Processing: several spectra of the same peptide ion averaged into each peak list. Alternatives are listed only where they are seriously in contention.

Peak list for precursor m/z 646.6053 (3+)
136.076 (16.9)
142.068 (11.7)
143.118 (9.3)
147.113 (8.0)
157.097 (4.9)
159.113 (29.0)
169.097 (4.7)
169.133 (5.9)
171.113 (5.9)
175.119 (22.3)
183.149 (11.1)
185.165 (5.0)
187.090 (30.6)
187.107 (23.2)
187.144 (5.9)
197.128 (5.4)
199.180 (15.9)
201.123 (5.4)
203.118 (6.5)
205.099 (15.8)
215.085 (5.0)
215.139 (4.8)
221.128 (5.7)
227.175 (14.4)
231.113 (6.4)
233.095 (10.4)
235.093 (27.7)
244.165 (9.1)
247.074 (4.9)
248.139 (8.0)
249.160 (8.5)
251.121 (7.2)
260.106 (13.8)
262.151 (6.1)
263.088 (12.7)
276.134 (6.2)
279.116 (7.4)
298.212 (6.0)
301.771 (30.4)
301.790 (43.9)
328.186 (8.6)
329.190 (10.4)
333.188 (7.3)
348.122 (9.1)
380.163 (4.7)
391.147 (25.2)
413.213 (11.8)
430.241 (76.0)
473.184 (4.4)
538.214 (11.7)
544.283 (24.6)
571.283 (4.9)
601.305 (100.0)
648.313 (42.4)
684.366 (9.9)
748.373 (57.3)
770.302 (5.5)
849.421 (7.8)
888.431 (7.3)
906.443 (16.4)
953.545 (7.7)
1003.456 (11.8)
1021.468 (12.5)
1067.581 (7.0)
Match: MMQFMTM(ox)DGTFGNPASR (75%); MMQFM(ox)TMDGTFGNPASR (20%)
Species: Escherichia coli
Assignments, assuming the first:
175.12 y1
262.15 y2
333.19 y3
430.24 y4
544.28 y5
601.31 y6
748.37 y7
849.42 y8
906.44 y9
1021.47 y10
263.09 b2
391.15 b3
538.21 b4
770.30 b6
413.21 y4-NH3
888.43 y9-H2O
1003.46 y10-H2O
235.09 a2
169.10 int(PA)
205.10 int(FG)
215.09 int(MT-H2O)
233.10 int(MT)
248.14 int(QF-CO)
251.12 int(FM-CO)
260.11 int(MQ)
276.13 int(QF)
279.12 int(FM)
380.16 int(FMT)

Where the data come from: Sample source (organism): Escherichia coli. Tandem mass spectra were obtained by HCD.